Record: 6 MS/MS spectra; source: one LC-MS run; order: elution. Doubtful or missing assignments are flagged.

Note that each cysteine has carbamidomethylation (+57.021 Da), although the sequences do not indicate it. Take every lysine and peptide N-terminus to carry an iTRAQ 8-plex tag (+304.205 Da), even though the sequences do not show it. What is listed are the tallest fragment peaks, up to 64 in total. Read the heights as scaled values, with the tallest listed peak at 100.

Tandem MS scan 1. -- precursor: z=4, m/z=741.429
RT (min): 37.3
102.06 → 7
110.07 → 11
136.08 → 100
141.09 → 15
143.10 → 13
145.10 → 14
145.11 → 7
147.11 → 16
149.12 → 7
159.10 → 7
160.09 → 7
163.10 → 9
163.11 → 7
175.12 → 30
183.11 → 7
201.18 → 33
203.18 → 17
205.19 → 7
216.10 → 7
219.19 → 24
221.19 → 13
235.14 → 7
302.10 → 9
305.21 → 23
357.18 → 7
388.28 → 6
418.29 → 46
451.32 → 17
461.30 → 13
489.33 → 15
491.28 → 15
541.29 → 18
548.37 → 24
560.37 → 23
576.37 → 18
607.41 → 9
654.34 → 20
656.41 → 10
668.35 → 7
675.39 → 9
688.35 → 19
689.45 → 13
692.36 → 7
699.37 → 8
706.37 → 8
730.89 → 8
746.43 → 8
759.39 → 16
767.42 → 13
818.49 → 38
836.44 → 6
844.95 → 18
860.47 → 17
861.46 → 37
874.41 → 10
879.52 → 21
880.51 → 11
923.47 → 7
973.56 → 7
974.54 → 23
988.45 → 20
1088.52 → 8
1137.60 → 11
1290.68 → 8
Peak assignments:
| m/z | ion |
|---|---|
| 451.32 | y(1) |
| 548.37 | y(2) |
| 879.52 | y(5) |
| 656.41 | y(6)++ |
| 418.29 | b(1) |
| 576.37 | b(3) |
| 689.45 | b(4) |
| 818.49 | b(5) |
| 302.10 | int. ADD |
| 357.18 | int. LGAD |
| 102.06 | imm. E |
| 136.08 | imm. Y |
| 305.21 | cleaved tag |
Sequence: ITGLELGADDYVVKPFSPK with an M+1 precursor
Posterior probability: 90%
Modified residues: only the fixed ones
Formula: C116[13C]21H221N30[15N]3O38
Monoisotopic mass: 2960.6991 Da
Bond coverage: 8 of 18
Species: Microcystis aeruginosa

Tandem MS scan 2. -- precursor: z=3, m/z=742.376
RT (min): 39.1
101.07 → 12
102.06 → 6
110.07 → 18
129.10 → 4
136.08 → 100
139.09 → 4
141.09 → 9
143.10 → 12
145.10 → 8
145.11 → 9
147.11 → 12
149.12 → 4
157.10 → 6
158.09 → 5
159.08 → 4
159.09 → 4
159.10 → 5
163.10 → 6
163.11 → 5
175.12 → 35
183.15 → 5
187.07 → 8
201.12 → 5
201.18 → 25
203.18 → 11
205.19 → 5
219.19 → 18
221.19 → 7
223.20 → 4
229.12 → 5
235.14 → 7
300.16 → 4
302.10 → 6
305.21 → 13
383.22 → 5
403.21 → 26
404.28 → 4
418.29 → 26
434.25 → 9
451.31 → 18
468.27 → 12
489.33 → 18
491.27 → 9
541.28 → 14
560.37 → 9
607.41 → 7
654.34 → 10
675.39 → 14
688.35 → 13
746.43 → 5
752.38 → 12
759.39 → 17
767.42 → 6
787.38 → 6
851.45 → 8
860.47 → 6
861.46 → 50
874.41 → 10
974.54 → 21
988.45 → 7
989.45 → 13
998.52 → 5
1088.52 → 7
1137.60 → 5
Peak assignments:
| m/z | ion |
|---|---|
| 175.12 | y(1) |
| 383.22 | y(3) |
| 541.28 | y(5) |
| 688.35 | y(6) |
| 759.39 | y(7) |
| 874.41 | y(8) |
| 989.45 | y(9) |
| 1088.52 | y(10) |
| 418.29 | b(1) |
| 489.33 | b(2) |
| 560.37 | b(3) |
| 675.39 | b(4) |
| 746.43 | b(5) |
| 861.46 | b(6) |
| 974.54 | b(7) |
| 1137.60 | b(8) |
| 158.09 | y(1)-NH3 |
| 187.07 | int. AN(+0.98) |
| 201.12 | int. DL-CO |
| 229.12 | int. DL |
| 300.16 | int. ADL |
| 302.10 | int. N(+0.98)AD |
| 110.07 | imm. H |
| 136.08 | imm. Y |
Sequence: LAAN(+0.98)ADLYVN(+0.98)DAFGTAHR
Posterior probability: 95%
Other possibilities: LAAN(+0.98)ADLYVNDAFGTAHR with an M+1 precursor - 5%
A deamidated peptide is hard to tell from a heavier isotope of the unmodified one.
Modified residues: deamidation on N4 and deamidation on N10
Formula: C91[13C]7H149N26[15N]O32
Monoisotopic mass: 2224.1067 Da
Bond coverage: 15 of 17
Species: Microcystis aeruginosa

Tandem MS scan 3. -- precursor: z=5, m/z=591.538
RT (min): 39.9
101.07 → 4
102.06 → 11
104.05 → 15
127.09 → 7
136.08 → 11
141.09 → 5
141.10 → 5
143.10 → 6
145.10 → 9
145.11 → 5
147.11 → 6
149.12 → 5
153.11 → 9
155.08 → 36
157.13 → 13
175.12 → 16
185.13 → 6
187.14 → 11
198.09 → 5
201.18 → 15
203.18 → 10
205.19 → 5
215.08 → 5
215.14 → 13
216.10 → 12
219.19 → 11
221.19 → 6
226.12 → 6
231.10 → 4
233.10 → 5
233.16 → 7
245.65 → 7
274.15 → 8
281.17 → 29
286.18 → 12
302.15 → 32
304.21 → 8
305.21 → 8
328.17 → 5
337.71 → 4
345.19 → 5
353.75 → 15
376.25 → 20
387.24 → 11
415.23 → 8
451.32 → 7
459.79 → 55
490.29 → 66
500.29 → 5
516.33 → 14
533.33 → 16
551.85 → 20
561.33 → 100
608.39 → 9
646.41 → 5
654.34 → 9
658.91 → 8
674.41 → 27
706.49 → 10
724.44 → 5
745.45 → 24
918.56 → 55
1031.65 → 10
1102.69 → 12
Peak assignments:
| m/z | ion |
|---|---|
| 175.12 | y(1) |
| 706.49 | y(3) |
| 353.75 | y(3)++ |
| 918.56 | y(5) |
| 459.79 | y(5)++ |
| 1031.65 | y(6) |
| 516.33 | y(6)++ |
| 1102.69 | y(7) |
| 551.85 | y(7)++ |
| 608.39 | y(8)++ |
| 658.91 | y(9)++ |
| 724.44 | y(10)++ |
| 376.25 | b(1) |
| 490.29 | b(2) |
| 561.33 | b(3) |
| 674.41 | b(4) |
| 745.45 | b(5) |
| 533.33 | a(3) |
| 646.41 | a(4) |
| 127.09 | int. PG-CO |
| 155.08 | int. PG |
| 157.13 | int. AI-CO |
| 185.13 | int. AI |
| 187.14 | int. TL-CO |
| 198.09 | int. NT-H2O |
| 215.08 | int. MT-H2O |
| 215.14 | int. TL |
| 216.10 | int. NT |
| 226.12 | int. APG |
| 231.10 | int. TE |
| 233.10 | int. MT |
| 286.18 | int. TLA |
| 302.15 | int. PGF |
| 415.23 | int. PGFI |
| 102.06 | imm. E |
| 104.05 | imm. M |
| 305.21 | cleaved tag |
Sequence: ANAIAPGFINTEMTLAIPDKVR with an M+3 precursor
Posterior probability: 80%
Other possibilities: ANAIAPGFIN(+0.98)TEMTLAIPDKVR with an M+2 precursor - 20%
A deamidated peptide is hard to tell from a heavier isotope of the unmodified one.
Species: Microcystis aeruginosa

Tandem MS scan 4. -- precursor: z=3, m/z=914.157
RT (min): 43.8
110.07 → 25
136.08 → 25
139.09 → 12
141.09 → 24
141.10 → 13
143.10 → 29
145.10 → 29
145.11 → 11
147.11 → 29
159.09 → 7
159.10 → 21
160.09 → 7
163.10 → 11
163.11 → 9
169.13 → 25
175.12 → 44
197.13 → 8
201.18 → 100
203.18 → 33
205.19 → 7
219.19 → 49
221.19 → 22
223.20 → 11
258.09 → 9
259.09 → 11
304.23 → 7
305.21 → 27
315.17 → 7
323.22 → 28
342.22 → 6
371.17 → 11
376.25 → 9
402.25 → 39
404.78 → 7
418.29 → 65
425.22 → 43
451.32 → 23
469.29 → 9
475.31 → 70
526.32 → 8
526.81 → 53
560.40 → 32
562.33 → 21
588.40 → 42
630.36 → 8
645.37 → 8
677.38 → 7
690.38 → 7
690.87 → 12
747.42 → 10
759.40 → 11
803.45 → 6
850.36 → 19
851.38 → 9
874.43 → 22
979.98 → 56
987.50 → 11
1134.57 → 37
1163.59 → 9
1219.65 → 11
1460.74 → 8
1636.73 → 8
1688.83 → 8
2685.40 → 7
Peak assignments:
| m/z | ion |
|---|---|
| 175.12 | y(1) |
| 402.25 | y(4) |
| 630.36 | y(6) |
| 759.40 | y(7) |
| 874.43 | y(8) |
| 987.50 | y(9) |
| 1134.57 | y(10) |
| 376.25 | b(1) |
| 404.78 | b(2)++ |
| 469.29 | b(3)++ |
| 526.81 | b(4)++ |
| 562.33 | b(5)++ |
| 690.87 | b(7)++ |
| 747.42 | b(8)++ |
| 371.17 | int. PCL |
| 677.38 | int. KEN(+0.98) |
| 305.21 | cleaved tag |
Sequence: AKEN(+0.98)APCLIFIDEIDAVGR
Posterior probability: 98%
Modified residues: deamidation on N4
Formula: C107[13C]14H198N30[15N]2O37S
Monoisotopic mass: 2739.4727 Da
Bond coverage: 14 of 18
Species: Microcystis aeruginosa

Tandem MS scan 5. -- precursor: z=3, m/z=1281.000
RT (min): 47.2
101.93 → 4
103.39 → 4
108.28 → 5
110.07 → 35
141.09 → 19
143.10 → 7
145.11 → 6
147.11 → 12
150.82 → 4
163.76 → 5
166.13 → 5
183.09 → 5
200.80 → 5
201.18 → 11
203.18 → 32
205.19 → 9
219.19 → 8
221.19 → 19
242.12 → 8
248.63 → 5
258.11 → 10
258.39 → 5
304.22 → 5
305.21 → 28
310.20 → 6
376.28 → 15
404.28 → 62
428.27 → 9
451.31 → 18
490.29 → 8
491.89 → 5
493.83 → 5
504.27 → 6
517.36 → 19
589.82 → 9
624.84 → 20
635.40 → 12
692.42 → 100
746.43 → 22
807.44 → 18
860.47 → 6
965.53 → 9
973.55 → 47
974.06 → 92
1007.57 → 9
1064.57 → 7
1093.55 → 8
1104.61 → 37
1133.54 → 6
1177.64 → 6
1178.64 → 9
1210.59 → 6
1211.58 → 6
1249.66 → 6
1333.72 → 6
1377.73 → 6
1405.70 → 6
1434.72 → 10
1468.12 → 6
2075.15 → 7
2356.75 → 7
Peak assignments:
| m/z | ion |
|---|---|
| 451.31 | y(1) |
| 635.40 | y(3) |
| 692.42 | y(4) |
| 807.44 | y(5) |
| 1007.57 | y(7) |
| 1104.61 | y(8) |
| 1333.72 | y(10) |
| 404.28 | b(1) |
| 517.36 | b(2) |
| 746.43 | b(4) |
| 860.47 | b(5) |
| 1064.57 | b(7) |
| 1177.64 | b(8) |
| 1377.73 | b(10) |
| 1434.72 | b(11) |
| 1093.55 | b(18)-H2O++ |
| 376.28 | a(1) |
| 258.11 | int. AEG |
| 110.07 | imm. H |
| 305.21 | cleaved tag |
| 1178.64 | b(8) 13C |
Sequence: VINDNFGLAEGLMTTVHSMTATQPTVDGPSK with an M+1 precursor
Posterior probability: 90%
Modified residues: only the fixed ones
Formula: C152[13C]14H271N43[15N]2O54S2
Monoisotopic mass: 3838.9695 Da
Bond coverage: 15 of 30
Species: Microcystis aeruginosa

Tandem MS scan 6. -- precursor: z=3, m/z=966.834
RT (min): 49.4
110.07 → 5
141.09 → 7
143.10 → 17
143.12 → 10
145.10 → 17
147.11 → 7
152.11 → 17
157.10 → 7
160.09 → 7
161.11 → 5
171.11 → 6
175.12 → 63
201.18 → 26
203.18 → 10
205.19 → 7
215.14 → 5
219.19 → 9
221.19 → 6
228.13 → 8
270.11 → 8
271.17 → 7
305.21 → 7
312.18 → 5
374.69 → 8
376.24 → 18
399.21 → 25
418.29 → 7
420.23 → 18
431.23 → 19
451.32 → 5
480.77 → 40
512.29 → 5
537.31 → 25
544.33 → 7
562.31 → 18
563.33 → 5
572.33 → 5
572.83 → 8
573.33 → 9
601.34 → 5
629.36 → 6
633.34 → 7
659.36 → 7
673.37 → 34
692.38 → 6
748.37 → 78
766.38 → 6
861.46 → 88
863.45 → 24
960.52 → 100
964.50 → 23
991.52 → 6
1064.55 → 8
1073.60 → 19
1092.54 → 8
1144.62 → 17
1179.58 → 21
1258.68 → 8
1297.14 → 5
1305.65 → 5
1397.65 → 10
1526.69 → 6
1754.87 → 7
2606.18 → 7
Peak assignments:
| m/z | ion |
|---|---|
| 175.12 | y(1) |
| 312.18 | y(2) |
| 399.21 | y(3) |
| 512.29 | y(4) |
| 659.36 | y(5) |
| 863.45 | y(7) |
| 964.50 | y(8) |
| 1092.54 | y(9) |
| 1179.58 | y(10) |
| 1397.65 | y(12) |
| 1526.69 | y(13) |
| 376.24 | b(1) |
| 562.31 | b(3) |
| 633.34 | b(4) |
| 748.37 | b(5) |
| 861.46 | b(6) |
| 960.52 | b(7) |
| 1073.60 | b(8) |
| 1144.62 | b(9) |
| 1258.68 | b(11) |
| 143.12 | int. GI-CO |
| 171.11 | int. GI |
| 228.13 | int. GGI |
| 110.07 | imm. H |
Sequence: AGEADLVLAGGIESMSQTGFFLSHR with an M+1 precursor
Posterior probability: 99%
Modified residues: only the fixed ones
Formula: C120[13C]7H201N34[15N]O40S
Monoisotopic mass: 2896.4696 Da
Bond coverage: 20 of 24
Species: Microcystis aeruginosa

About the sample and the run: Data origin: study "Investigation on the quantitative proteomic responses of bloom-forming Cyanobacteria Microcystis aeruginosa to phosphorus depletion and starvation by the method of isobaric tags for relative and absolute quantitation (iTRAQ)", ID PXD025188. Taxon: Microcystis aeruginosa. Conditions of this sample: strain: FACHB-905; material: cells; medium: BG-11 with varied phosphorus; time: 7 days; mixed conditions: phosphorus 5.4 mg/L (2 replicates), 0.054 mg/L (3 replicates), 0 mg/L (3 replicates); fraction: SCX fraction 10. The peptides come from proteins digested with trypsin. Spectra from Q Exactive HF, fragmentation method HCD.